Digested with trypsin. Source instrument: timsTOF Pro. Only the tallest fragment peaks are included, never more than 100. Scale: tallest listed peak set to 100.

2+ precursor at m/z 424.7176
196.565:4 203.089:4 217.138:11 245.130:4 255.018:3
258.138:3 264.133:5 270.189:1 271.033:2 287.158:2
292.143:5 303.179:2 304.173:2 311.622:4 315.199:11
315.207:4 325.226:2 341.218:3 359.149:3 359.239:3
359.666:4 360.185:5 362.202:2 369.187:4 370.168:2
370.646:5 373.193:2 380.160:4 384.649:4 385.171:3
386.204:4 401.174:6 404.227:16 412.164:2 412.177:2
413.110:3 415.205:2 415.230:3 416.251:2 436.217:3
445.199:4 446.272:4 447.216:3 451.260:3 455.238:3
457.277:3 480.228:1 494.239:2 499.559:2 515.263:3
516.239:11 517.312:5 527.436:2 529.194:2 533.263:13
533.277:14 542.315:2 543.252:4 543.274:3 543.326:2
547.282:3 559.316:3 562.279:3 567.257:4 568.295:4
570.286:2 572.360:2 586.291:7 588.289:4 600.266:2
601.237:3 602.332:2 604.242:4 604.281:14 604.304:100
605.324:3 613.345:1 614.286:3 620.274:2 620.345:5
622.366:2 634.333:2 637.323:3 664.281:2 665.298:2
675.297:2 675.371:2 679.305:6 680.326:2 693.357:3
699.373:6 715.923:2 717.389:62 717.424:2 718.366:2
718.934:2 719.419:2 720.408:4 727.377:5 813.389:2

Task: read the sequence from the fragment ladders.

The precursor has m/z 424.7176 and charge 2+, which gives a neutral mass of 847.421 Da.

From a start of water plus a proton (19.018), the y ions read from the C-terminal end:
y ion 303.179: +284.161 = a gap consistent with Q + R
y ion 404.227: +101.048 = T
y ion 533.263: +129.036 = E
y ion 604.304: +71.041 = A
y ion 717.389: +113.085 = L/I
Between the last y ion and the whole peptide (MH+): 131.04 = M

The steps fix MLAET<284.161>, where a mass stands for residues that they leave open. Each L may be isoleucine.

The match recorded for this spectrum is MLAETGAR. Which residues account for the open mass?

284.161 Da is GAR, whose residues add up to 284.160.
Total: 847.422 Da calculated, 847.421 Da from the precursor.

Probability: 0.99
Annotation: 604.304 [y6] | 717.389 [y7] | 404.227 [y4] | 533.263 [y5] | 217.138 [a2] | 516.239 [y5-NH3] | 586.291 [y6-H2O] | 699.373 [y7-H2O] | 245.130 [b2] | 515.263 [y5-H2O] | 303.179 [y3]